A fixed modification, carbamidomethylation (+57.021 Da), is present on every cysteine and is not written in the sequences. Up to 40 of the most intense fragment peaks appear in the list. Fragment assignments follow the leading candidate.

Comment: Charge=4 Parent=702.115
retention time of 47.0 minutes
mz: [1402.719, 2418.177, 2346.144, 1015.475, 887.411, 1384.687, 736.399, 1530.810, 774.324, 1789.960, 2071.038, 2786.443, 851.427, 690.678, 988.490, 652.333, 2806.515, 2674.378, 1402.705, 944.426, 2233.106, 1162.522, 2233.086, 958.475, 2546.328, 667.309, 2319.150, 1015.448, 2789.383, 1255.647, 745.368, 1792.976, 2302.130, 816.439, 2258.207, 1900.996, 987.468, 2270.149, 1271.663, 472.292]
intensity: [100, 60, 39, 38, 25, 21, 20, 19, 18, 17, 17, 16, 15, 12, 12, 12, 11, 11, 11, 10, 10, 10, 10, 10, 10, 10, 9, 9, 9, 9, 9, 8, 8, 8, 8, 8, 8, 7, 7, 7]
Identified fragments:
  736.399 y6
  851.427 y7 +D
  988.490 y8 +H
  1402.705 y12
  1530.810 y13 +K
  2258.207 y19
  2674.378 y22 +EMR
  774.324 b6
  887.411 b7 +I
  1015.475 b8 +Q
  1162.522 b9 +F
  652.333 b16+++
  690.678 b17+++ +D
  2233.086 b18 +Y
  2418.177 b20 +NA
  1384.687 y12-H2O
  1900.996 y16-H2O
  987.468 a8
Proposed sequence: MEMRPEIQFLKPLGFHDYNALQK (very strong)
Modifications: none
Cleavages seen: 13 of 22
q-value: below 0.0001
Observed mass: 2804.431 Da

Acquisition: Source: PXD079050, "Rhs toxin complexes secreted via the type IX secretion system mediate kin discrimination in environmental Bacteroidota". The analysed material came from Chryseobacterium nematophagum. Experimental condition: material: culture supernatant (secreted proteins); time: overnight culture; extract: TCA precipitation. Digestion: trypsin. MS used: timsTOF HT.